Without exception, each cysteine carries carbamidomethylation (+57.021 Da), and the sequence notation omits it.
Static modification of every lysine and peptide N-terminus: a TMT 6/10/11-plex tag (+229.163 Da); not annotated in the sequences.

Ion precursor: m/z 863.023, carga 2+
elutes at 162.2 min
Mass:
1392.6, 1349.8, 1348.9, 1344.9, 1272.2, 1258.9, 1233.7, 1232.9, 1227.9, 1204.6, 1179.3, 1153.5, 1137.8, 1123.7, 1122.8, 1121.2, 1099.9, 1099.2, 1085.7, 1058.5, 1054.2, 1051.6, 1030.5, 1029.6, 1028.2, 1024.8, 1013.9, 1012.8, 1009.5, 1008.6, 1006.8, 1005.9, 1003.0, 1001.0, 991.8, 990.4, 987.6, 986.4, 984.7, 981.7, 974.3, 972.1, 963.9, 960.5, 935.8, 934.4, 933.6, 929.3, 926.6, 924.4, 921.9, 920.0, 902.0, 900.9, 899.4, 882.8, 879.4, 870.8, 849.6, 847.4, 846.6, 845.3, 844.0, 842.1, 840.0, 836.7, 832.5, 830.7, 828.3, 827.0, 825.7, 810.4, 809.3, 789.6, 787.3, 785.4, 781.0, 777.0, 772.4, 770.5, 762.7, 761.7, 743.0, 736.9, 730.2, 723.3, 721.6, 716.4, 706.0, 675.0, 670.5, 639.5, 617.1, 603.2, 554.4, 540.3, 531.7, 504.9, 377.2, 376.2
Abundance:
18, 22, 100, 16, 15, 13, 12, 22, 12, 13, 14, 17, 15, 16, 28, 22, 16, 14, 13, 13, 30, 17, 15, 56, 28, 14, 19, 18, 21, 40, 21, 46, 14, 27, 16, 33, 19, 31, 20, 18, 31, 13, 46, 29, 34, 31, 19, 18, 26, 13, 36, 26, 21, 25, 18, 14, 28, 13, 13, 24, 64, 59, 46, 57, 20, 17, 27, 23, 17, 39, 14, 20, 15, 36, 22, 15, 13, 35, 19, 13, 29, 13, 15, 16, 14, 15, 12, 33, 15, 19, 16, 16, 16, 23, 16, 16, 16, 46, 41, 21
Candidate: FPELYPFLLK
ID confidence: firm
Other candidates: -
PTMs: only the fixed ones; Elemental formula: C82[13C]8H135N13[15N]2O18; Monoisotopic mass: 1724.0319 Da; Cleavages seen: 5 of 9; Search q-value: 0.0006; Source protein: tRNA (32-2'-O)-methyltransferase regulator THADA (THADA, Q6YHU6); Protein's organism: Homo sapiens; Order not shown by the fragments: P2-E3, P6-L9
Fragment matches:
376.2	y1
846.6	y5
1122.8	y7
1348.9	y9
675.0	y9++
377.2	b1
603.2	b3
716.4	b4
847.4	y5 M+1

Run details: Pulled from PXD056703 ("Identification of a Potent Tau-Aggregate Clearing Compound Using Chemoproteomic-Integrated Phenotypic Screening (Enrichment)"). Sampled organism(s): Homo sapiens. Experimental condition: strain: SH-SY5Y; material: cell lysate; extract: streptavidin enrichment of probe-labelled proteins. The protease used was trypsin. The peptide ions were fragmented by CID; the mass spectrometer was Orbitrap Fusion Lumos. Fragment masses are of low resolution, good to about 0.5 m/z.